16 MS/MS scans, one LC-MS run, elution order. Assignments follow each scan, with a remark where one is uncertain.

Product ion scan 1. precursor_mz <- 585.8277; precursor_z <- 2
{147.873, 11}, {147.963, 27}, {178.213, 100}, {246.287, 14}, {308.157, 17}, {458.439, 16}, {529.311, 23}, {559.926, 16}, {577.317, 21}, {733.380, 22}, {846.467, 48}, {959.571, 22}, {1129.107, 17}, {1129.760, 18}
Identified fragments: 733.38 -> y5, 846.47 -> y6 +I, 959.57 -> y7 +I, 308.16 -> b3-NH3, 577.32 -> prec-NH3 2+
Best match: NPIIEK(gg)QSK - 65%; alternatively NPIIEKQSK(gg) - 25%
Source protein: Vacuolar fusion protein CCZ1 homolog (CCZ1, P86791); Residues: 108-116; Precursor neutral mass: 1169.641 Da

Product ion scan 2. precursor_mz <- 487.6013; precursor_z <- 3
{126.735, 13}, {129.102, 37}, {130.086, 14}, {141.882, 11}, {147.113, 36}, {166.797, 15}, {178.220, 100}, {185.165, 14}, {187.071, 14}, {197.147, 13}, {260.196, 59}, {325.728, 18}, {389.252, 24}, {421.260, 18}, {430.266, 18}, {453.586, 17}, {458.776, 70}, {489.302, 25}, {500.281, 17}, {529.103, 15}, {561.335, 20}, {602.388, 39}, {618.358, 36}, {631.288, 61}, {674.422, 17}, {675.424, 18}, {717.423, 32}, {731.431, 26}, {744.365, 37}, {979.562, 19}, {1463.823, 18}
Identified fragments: 147.11 -> y1 +K, 389.25 -> y2 +K(gg), 618.36 -> y4 +TQ, 717.42 -> y5 +V, 631.29 -> b6, 744.37 -> b7 +I, 129.10 -> y1-H2O, 130.09 -> y1-NH3, 500.28 -> y3-NH3
Best match: GKDC(cam)AVIVTQK(gg)K - 90%
Elemental formula: C61H109N19O20S; Precursor mass error: +0.3 ppm; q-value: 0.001; Source protein: Proteasome subunit alpha type-6 (PSMA6, P60900); Residues: 44-55; Precursor neutral mass: 1459.782 Da; Stretches of unproven order: G1-V6, T9-Q10

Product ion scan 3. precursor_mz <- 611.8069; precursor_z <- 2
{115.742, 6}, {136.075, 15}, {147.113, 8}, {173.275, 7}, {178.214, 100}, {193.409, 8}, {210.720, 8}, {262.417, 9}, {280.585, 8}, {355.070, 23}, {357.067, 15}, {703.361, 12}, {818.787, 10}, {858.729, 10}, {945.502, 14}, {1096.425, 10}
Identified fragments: 147.11 -> y1 +K, 703.36 -> y6, 945.50 -> y7 +K(gg), 136.08 -> immonium Y
Best match: YNK(gg)NLEEAK - 90%
Elemental formula: C52H83N15O19; Precursor mass error: +0.2 ppm; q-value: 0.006; Source protein: ATP-dependent translocase ABCB1 (ABCB1, P08183); Residues: 277-285; Precursor neutral mass: 1221.599 Da; Stretches of unproven order: Y1-N2, N4-A8

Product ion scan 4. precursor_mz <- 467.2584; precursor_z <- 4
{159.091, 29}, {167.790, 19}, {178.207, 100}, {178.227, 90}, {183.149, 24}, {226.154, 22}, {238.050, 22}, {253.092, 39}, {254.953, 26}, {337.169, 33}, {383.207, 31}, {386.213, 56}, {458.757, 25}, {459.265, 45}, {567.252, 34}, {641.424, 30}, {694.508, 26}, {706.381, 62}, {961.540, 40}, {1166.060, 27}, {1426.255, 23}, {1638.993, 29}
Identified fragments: 386.21 -> y3 +PNR, 383.21 -> y5 2+ +HK(gg), 961.54 -> y7 +PV, 253.09 -> b2 +DH, 567.25 -> b5 +SVQ
Best match: DHSVQLPKPVHK(gg)PNR - 90%
Elemental formula: C81H132N28O23; Precursor mass error: +1.3 ppm; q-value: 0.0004; Source protein: Bromodomain adjacent to zinc finger domain protein 1A (BAZ1A, Q9NRL2); Residues: 877-891; Precursor neutral mass: 1865.004 Da; Stretches of unproven order: D1-H2, S3-Q5, L6-K8, P9-V10, H11-K12, P13-R15

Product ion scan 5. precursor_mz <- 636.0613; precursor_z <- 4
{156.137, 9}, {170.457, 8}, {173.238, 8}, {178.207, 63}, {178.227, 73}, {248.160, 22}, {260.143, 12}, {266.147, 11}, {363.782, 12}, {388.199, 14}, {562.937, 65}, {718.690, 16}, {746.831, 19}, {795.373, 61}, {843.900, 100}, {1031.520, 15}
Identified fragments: 248.16 -> y2 +TK, 795.37 -> y12 2+, 843.90 -> y13 2+ +P, 562.94 -> y13 3+, 718.69 -> y18 3+, 260.14 -> b2 +MK, 388.20 -> b3 +Q
Best match: MKQPPATTPPFK(gg)THC(cam)QEAETK - 90%
Elemental formula: C109H173N31O35S2; Precursor mass error: +0.4 ppm; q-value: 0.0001; Source protein: E3 ubiquitin-protein ligase RNF213 (RNF213, Q63HN8); Residues: 296-316; Precursor neutral mass: 2540.216 Da; Stretches of unproven order: M1-K2, P4-T8, P10-E19, T20-K21

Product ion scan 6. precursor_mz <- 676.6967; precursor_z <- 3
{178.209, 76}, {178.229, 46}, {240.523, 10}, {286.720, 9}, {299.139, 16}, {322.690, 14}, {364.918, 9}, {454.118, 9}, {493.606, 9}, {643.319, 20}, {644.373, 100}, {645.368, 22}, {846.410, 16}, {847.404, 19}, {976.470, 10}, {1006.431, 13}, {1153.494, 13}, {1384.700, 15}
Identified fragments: 644.37 -> y6, 322.69 -> y6 2+, 643.32 -> b10 2+, 1384.70 -> b11 +V
Best match: K(gg)IRLESEEEGVPSTAIR - 60%
Precursor neutral mass: 2027.068 Da

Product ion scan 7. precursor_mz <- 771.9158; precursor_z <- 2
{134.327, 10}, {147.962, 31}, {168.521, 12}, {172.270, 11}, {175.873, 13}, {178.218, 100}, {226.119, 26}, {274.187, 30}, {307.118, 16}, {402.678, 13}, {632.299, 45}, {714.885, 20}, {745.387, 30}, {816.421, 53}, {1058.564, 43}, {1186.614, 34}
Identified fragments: 274.19 -> y2 +VR, 632.30 -> y6, 745.39 -> y7 +L, 816.42 -> y8 +A, 1058.56 -> y9 +K(gg), 1186.61 -> y10 +Q, 226.12 -> b3-H2O
Best match: GSVIQK(gg)ALGGEDVR - 90%
Elemental formula: C64H111N21O23; Precursor mass error: +0.6 ppm; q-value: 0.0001; Source protein: Alpha-2-HS-glycoprotein (AHSG, P12763); Residues: 232-245; Precursor neutral mass: 1541.817 Da; Stretches of unproven order: G1-I4, G9-D12, V13-R14

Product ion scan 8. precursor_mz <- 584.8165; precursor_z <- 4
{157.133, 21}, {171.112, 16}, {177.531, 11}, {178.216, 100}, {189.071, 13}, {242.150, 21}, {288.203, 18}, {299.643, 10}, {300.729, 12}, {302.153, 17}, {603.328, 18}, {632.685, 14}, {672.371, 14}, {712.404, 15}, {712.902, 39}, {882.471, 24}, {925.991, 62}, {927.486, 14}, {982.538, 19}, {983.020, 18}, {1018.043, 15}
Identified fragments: 672.37 -> y5, 882.47 -> y14 2+, 925.99 -> y15 2+ +S, 982.54 -> y16 2+ +L, 1018.04 -> y17 2+ +A, 189.07 -> b2 +MG, 302.15 -> b3 +L, 242.15 -> internal GLA
Best match: MGLALSSLNK(gg)HVEAVAYYKK - 85%
Elemental formula: C105H170N28O30S; Precursor mass error: +0.5 ppm; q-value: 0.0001; Source protein: Small glutamine-rich tetratricopeptide repeat-containing protein alpha (SGTA, O43765); Residues: 165-184; Precursor neutral mass: 2335.237 Da; Stretches of unproven order: M1-G2, S7-V15, A16-K20

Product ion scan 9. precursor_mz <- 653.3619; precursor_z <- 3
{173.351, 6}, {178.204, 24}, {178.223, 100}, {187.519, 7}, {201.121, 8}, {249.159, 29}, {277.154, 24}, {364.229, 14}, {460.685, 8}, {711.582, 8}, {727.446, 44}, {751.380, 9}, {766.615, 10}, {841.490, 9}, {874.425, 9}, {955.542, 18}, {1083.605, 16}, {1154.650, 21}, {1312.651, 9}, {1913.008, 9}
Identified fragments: 727.45 -> y5, 364.23 -> y5 2+, 955.54 -> y7 +DI, 1083.61 -> y8 +Q, 1154.65 -> y9 +A, 277.15 -> b2 +IY, 249.16 -> a2
Best match: IYVGNASVAQDIPK(gg)LQK - 85%
Elemental formula: C87H144N24O27; Precursor mass error: +0.3 ppm; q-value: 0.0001; Source protein: Dual specificity protein phosphatase 3 (DUSP3, P51452); Residues: 37-53; Precursor neutral mass: 1957.064 Da; Stretches of unproven order: I1-Y2, V3-V8, D11-I12, P13-K17

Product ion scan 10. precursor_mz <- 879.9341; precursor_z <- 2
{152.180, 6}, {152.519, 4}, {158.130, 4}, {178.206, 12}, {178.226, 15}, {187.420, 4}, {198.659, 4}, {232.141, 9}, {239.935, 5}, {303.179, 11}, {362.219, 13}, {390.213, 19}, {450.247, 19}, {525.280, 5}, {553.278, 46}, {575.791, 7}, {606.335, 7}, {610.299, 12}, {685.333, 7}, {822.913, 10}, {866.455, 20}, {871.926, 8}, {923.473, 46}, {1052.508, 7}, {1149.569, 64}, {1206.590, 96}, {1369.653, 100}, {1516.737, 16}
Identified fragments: 232.14 -> y2 +GR, 303.18 -> y3 +A, 450.25 -> y4 +F, 606.34 -> y6 +GV, 866.46 -> y8 +PY, 923.47 -> y9 +G, 1052.51 -> y10 +E, 1149.57 -> y11 +P, 1206.59 -> y12 +G, 1369.65 -> y13 +Y, 685.33 -> y13 2+, 1516.74 -> y14 +F, 390.21 -> b2 +K(gg)F, 553.28 -> b3 +Y, 610.30 -> b4 +G, 362.22 -> a2, 525.28 -> a3
Best match: K(gg)FYGPEGPYGVFAGR - 99%
Elemental formula: C83H115N21O22; Precursor mass error: +0.6 ppm; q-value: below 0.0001; Source protein: Membrane-associated progesterone receptor component 1 (PGRMC1, O00264); Residues: 105-119; Precursor neutral mass: 1757.854 Da; Stretches of unproven order: P8-Y9, G10-V11, G14-R15

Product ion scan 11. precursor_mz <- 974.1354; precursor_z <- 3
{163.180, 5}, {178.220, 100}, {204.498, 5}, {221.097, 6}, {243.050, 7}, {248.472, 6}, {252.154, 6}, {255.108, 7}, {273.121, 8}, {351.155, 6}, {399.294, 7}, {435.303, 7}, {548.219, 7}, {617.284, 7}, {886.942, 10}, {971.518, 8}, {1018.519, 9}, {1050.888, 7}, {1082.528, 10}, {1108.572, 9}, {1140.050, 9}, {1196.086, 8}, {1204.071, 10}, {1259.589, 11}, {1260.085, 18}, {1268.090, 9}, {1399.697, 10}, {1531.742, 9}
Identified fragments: 971.52 -> y8, 1108.57 -> y9 +H, 1399.70 -> y12 +GAY, 886.94 -> y14 2+ +K(gg)M, 1204.07 -> y19 2+, 273.12 -> b3 +GTN, 1268.09 -> b21 2+, 255.11 -> b3-H2O, 1259.59 -> b21-NH3 2+, 1260.09 -> b21-NH3 2+ isotope
Best match: GTNIQENEYVK(gg)MGAYHTIELEPNR - 90%
Elemental formula: C125H194N36O43S; Precursor mass error: +0.8 ppm; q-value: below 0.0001; Source protein: Protein pelota homolog (PELO, Q9BRX2); Residues: 85-108; Precursor neutral mass: 2919.384 Da; Stretches of unproven order: G1-N3, I4-Q5, E6-V10, K11-M12, G13-Y15, T17-E21, P22-R24

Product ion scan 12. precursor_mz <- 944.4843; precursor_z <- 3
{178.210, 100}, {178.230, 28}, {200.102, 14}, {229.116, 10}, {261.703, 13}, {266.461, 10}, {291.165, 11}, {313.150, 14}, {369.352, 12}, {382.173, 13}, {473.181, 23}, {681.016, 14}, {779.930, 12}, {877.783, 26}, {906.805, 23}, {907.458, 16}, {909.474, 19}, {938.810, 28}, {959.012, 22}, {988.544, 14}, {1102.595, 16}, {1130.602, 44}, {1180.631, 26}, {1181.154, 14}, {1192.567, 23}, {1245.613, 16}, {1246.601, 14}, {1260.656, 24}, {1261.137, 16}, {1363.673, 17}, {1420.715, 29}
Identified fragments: 291.17 -> y3 +GSK, 1102.60 -> y10, 1420.72 -> y13 +SC(cam)A, 909.47 -> y17 2+, 959.01 -> y18 2+ +V, 1130.60 -> y20 2+ +TK(gg), 906.81 -> y24 3+, 313.15 -> b3 +(ac)-AAQ, 473.18 -> b4 +C(cam), 1180.63 -> b10-H2O, 938.81 -> prec-NH3 3+
Best match: (ac)-AAQC(cam)VTK(gg)VALNVSC(cam)ANLLDKDIGSK - 90%
Elemental formula: C118H203N35O41S2; Precursor mass error: -0.2 ppm; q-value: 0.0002; Source protein: Copine-3 (CPNE3, O75131); Residues: 2-26; Precursor neutral mass: 2830.431 Da; Stretches of unproven order: A2-Q3, T6-K7, A9-V12, S13-A15, N16-I22, G23-K25

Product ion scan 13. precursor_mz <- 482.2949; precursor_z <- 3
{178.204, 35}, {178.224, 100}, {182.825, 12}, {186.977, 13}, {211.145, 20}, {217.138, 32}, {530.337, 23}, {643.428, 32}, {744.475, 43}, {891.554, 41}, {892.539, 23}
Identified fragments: 530.34 -> y3 +K(gg)LR, 643.43 -> y4 +L, 744.48 -> y5 +T, 891.55 -> y6 +F, 217.14 -> a2, 211.15 -> internal LP
Best match: MLLPVFTLK(gg)LR - 90%
Elemental formula: C68H117N17O15S; Precursor mass error: -0.5 ppm; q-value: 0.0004; Source protein: BBSome complex member BBS2 (BBS2, Q9BXC9); Residues: 1-11; Precursor neutral mass: 1443.863 Da; Stretches of unproven order: M1-V5, K9-R11

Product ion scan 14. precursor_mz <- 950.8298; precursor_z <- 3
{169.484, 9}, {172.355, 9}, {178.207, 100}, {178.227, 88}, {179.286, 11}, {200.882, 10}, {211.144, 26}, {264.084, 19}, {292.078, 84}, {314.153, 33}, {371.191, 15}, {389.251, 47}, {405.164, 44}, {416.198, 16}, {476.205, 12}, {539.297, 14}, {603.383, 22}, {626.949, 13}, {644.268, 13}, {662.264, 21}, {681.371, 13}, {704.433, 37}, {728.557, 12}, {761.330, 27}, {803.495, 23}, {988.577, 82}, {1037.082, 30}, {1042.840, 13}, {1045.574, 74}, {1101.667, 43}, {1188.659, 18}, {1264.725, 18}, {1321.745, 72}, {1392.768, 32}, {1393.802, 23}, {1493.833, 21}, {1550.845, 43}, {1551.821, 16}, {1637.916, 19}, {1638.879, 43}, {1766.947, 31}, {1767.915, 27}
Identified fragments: 389.25 -> y2 +K(gg)K, 603.38 -> y4 +TI, 704.43 -> y5 +T, 803.50 -> y6 +V, 988.58 -> y8 +GQ, 1101.67 -> y9 +L, 1264.73 -> y10 +Y, 1321.75 -> y11 +G, 1392.77 -> y12 +A, 1493.83 -> y13 +T, 1550.85 -> y14 +G, 1637.92 -> y15 +S, 1766.95 -> y16 +E, 1045.57 -> y19 2+ +PLI, 292.08 -> b2 +MC(cam), 405.16 -> b3 +L, 476.21 -> b4 +A, 662.26 -> b6 +AD, 761.33 -> b7 +V, 1037.08 -> y19-NH3 2+, 264.08 -> a2, 211.14 -> internal PL, 371.19 -> internal LAAD, 416.20 -> internal C(cam)LAA
Best match: MC(cam)LAADVPLIESGTAGYLGQVTTIK(gg)K - 99%
Elemental formula: C124H208N32O40S2; Precursor mass error: +0.3 ppm; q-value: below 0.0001; Source protein: SUMO-activating enzyme subunit 2 (UBA2, Q9UBT2); Residues: 128-153; Precursor neutral mass: 2849.468 Da; Stretches of unproven order: M1-C2, A5-D6, P8-I10, G19-Q20, T23-I24, K25-K26

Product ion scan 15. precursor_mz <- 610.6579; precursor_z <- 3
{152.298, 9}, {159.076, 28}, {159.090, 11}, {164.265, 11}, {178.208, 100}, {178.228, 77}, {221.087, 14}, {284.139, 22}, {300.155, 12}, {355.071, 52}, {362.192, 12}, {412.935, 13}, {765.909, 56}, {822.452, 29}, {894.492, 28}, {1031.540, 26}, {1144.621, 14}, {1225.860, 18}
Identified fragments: 894.49 -> y6, 1031.54 -> y7 +H, 1144.62 -> y8 +L, 765.91 -> y12 2+, 822.45 -> y13 2+ +L, 300.16 -> b3 +DAL, 159.08 -> a2
Best match: DALSDLALHFLNK(gg)MK - 85%; alternatively DALSDLALHFLNKMK(gg) - 5%
Elemental formula: C81H132N22O24S; Precursor mass error: +0.7 ppm; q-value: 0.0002; Source protein: T-complex protein 1 subunit delta (CCT4, P50991); Residues: 307-321; Precursor neutral mass: 1828.952 Da; Stretches of unproven order: D1-A2, S4-A7, F10-K15

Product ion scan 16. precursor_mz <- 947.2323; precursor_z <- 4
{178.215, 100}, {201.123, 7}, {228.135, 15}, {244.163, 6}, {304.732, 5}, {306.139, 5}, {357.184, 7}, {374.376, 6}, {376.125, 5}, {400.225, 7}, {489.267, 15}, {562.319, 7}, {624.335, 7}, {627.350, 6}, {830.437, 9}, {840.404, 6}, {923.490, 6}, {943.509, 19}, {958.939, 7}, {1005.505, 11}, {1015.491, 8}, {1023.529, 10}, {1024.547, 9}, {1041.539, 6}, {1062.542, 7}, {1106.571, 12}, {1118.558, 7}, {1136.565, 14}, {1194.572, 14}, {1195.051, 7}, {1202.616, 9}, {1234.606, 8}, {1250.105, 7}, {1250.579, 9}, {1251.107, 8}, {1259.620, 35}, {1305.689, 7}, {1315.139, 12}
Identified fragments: 489.27 -> y3 +K(gg)DI, 1118.56 -> y17 2+, 1259.62 -> y20 2+ +PGQ, 228.14 -> b2 +LN, 400.23 -> b4 +AT, 627.35 -> b6 +NI, 1041.54 -> b10, 1251.11 -> y20-NH3 2+, 1315.14 -> y21-NH3 2+, 923.49 -> b9-NH3, 1023.53 -> b10-H2O, 1024.55 -> b10-NH3
Best match: LNATNIELATVQPGQNFHMFTKEELEEVIK(gg)DI - 60%
Precursor neutral mass: 3784.900 Da

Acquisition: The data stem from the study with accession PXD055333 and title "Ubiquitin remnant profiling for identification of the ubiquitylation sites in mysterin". The sample derives from Homo sapiens. Recorded for this sample: strain: HEK293T; material: cells; genotype: mysterin RZ finger mutant (H4509A) overexpression; extract: K-ε-GG ubiquitin remnant peptide enrichment. The digestion used trypsin. The instrument was Orbitrap Fusion Lumos, and the fragmentation method was HCD.